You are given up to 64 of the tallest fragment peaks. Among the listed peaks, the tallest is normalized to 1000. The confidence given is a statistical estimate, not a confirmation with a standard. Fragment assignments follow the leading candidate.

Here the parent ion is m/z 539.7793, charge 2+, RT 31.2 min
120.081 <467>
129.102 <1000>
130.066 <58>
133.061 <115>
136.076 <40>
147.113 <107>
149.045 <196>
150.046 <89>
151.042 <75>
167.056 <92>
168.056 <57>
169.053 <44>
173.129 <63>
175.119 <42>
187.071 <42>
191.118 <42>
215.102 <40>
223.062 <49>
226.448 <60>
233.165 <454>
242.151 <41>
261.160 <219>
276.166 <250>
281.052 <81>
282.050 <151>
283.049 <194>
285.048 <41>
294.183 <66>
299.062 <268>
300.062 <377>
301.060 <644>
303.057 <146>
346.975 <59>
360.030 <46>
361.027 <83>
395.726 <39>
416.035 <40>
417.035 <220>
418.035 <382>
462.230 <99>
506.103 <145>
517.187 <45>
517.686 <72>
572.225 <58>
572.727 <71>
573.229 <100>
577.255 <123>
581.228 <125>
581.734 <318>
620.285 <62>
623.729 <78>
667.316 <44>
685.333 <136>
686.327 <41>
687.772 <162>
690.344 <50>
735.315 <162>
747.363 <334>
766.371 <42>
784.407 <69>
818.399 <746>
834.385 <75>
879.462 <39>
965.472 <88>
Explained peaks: imm(F) = 120.081; y1 = 175.119; a2 = 233.165; internal AGL = 242.151; b2 = 261.160; y2 = 276.166; y4 = 462.230; y5 = 577.255; y6 = 690.344; y7 = 747.363; y8 = 818.399; y9 = 965.472
Possible sequences:
- LFAGLDADTR, 99%
Modified residues: none
Chemical formula: C47H75N13O16
Intensity explained: 30%
Cleavages seen: 8 of 9
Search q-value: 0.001
Neutral mass: 1077.544 Da
Residues the ladder does not order: A7-D8
Likely also present: HTIFGEVVDEESQK, 3+, precursor 539.93. Ions: y1 = 147.113; y5 = 620.285; b6 = 685.333; y6 = 735.315; y7 = 834.385

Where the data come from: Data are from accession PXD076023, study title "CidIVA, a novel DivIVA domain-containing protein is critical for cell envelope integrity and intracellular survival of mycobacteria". Experimental condition: organism: Mycobacterium smegmatis; material: cell lysate immunoprecipitate; treatment: anti-FLAG pull-down; time: 12 h growth. Enzymatic digestion was performed using trypsin. Spectra were recorded on orbitrap using HCD fragmentation.